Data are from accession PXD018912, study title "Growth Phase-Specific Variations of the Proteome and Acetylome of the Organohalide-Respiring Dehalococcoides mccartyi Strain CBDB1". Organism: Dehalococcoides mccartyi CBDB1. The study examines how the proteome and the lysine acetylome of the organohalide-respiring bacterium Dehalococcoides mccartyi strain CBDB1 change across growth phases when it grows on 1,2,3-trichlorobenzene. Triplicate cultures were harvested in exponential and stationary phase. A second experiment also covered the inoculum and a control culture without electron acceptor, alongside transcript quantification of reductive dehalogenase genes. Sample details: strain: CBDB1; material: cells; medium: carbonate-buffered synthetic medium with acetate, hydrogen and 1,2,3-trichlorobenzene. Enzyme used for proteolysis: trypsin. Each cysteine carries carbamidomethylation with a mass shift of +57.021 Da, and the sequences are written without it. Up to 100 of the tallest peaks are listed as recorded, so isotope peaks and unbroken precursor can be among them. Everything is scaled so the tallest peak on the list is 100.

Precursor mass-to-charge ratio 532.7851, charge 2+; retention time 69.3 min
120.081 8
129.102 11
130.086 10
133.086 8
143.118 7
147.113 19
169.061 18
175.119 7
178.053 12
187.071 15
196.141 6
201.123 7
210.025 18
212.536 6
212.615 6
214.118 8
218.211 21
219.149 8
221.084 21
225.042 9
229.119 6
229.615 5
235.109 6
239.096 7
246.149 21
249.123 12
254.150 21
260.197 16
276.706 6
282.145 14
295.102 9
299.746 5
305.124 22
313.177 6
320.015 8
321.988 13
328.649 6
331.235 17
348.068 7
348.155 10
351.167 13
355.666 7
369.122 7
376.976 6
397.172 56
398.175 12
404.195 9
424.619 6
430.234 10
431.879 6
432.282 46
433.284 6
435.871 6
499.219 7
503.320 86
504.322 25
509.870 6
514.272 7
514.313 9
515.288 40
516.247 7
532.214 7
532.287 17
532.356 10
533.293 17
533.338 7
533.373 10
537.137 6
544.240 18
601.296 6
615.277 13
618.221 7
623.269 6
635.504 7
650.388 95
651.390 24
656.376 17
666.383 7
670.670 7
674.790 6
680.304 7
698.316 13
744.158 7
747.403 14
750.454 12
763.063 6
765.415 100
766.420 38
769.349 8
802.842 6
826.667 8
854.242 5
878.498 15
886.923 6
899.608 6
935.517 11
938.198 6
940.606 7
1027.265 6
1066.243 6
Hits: {"EGLDFATALK": "near certain, 99%"}
Mods: none
Formula: C48H77N11O16
Theoretical neutral mass: 1063.5550 Da
Precursor error: +0.6 ppm
Intensity explained: 50%
Cleavages seen: 9 of 9
Protein match: Homoserine dehydrogenase (metM, A0A916NVK2)
Residues: 176-185
Species: Dehalococcoides mccartyi
Order taken from the database: none
Peak labels:
immonium F 120.081
y1-H2O 129.102
y1-NH3 130.086
y1 147.113
b2-H2O 169.061
b2 187.071
internal LD-CO 201.123
internal LD 229.119
y2 260.197
b3-H2O 282.145
y3 331.235
b4-H2O 397.172
b4-H2O M+1 398.175
y4 432.282
y4 M+1 433.284
y5 503.320
y5 M+1 504.322
b5-H2O 544.240
b6-H2O 615.277
y6 650.388
y6 M+1 651.390
y7-H2O 747.403
y7 765.415
y7 M+1 766.420
y8 878.498
y9 935.517